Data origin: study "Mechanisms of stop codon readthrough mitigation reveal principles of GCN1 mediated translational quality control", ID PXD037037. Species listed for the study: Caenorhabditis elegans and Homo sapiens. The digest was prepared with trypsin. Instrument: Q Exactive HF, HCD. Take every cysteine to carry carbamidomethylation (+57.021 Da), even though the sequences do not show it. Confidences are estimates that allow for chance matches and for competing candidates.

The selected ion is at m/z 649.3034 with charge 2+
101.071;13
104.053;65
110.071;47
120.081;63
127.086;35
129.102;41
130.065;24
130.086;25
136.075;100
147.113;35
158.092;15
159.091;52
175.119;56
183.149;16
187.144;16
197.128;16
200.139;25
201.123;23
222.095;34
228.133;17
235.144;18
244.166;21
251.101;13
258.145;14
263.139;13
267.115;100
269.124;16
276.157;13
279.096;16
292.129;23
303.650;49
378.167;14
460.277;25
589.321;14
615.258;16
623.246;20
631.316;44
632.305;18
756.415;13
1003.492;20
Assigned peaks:
147.11,y1+
276.16,y2+
460.28,y4+
589.32,y5+
1003.49,y9+
129.10,y1-H2O+
130.09,y1-NH3+
258.15,y2-H2O+
756.42,y7-NH3+
267.12,a2+
104.05,immonium M
136.08,immonium Y
Top hit: MYDDAIEAIEK
How sure: 99%
Theoretical neutral mass: 1296.5908 Da | Error: +1.1 ppm | Bonds covered: 5 of 10 | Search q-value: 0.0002 | Source protein: Mannosyl-oligosaccharide 1,2-alpha-mannosidase IB (MAN1A2, O60476) | Residues: 422-432